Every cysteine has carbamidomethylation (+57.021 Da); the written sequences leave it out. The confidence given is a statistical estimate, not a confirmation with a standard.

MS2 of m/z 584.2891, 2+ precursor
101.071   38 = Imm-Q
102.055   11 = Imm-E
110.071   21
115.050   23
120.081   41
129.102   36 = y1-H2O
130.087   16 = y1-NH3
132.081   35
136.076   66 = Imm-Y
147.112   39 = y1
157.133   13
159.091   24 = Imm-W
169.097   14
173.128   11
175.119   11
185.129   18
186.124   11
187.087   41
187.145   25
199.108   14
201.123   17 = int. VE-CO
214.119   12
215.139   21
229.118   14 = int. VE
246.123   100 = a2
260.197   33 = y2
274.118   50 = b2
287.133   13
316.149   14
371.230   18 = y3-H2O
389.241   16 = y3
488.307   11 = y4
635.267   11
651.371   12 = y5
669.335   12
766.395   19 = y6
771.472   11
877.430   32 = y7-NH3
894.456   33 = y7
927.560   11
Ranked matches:
#1 SWQDYVEIK (confident)
Modifications: none; Precursor error: +2.4 ppm; Cleavages seen: 7 of 8; Order taken from the database: S1-W2

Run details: The proteins were cleaved with trypsin. Fragmentation = HCD.